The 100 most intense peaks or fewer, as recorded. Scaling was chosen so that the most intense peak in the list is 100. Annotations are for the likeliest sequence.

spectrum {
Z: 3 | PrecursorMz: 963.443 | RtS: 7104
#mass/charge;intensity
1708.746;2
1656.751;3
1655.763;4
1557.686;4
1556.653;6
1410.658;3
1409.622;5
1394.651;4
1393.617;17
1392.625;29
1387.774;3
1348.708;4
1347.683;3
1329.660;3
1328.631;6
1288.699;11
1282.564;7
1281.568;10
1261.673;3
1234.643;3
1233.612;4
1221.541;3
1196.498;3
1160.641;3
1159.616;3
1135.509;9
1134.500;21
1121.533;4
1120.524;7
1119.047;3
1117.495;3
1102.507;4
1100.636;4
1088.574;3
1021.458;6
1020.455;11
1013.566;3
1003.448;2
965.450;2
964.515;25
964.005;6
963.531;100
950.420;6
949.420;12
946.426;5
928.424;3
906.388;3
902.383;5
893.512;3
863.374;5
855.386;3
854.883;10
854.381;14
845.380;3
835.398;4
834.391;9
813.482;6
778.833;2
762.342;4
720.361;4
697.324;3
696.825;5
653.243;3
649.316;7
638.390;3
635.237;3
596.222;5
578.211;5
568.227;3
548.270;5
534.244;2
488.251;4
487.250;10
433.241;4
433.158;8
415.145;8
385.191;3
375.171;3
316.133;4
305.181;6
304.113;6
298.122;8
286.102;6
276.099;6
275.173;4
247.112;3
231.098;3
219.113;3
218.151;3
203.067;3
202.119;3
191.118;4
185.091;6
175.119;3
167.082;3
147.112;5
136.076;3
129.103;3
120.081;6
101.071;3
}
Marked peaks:
ion	m/z
y1 +K	147.112
y2 +A	218.151
y3 +S	305.181
y4 +Q	433.241
y5 +D	548.270
y6 +T	649.316
y7 +A	720.361
y8 +N	834.391
y9 +D	949.420
y10 +A	1020.455
y11 +N	1134.500
y12 +F	1281.568
y13 +Q	1409.622
y14 +M[+15.9949]	1556.653
y14(2+)	778.833
y15 +V	1655.763
b2 +SD	203.067
b3 +T	304.113
b4 +E	433.158
b5 +Y	596.222
b6 +G	653.243
b8 +PL	863.374
b11 +TGV	1120.524
b12 +I	1233.612
y1-18	129.103
y11-17	1117.495
y13-17	1392.625
b3-18	286.102
b4-18	415.145
b5-18	578.211
b6-18	635.237
b8-18	845.380
b9-18	946.426
b10-18	1003.448
b11-18	1102.507
a5	568.227
internal TE	231.098
internal VM[+15.9949]	247.112
internal M[+15.9949]Q	276.099
internal VM[+15.9949]Q	375.171
internal IVM[+15.9949]Q	488.251
immonium Q	101.071
immonium F	120.081
immonium Y	136.076
y8+i	835.398
y9+i	950.420
y10+i	1021.458
b11+i	1121.533
y11+i	1135.509
y12+i	1282.564
y13-17+i	1393.617
Proposed peptide: SDTEYGPLTGVIVM[+15.9949]QFNADNATDQSAK
Est. probability: 60%
Could also be: SDTEYGPLTGVIVM[+15.9949]QFNADNATDQASK (prob. 40%)
Measured neutral mass: 2887.307 Da

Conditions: Digestion was done with trypsin. Spectra were recorded on Orbitrap Exploris 480 using HCD fragmentation.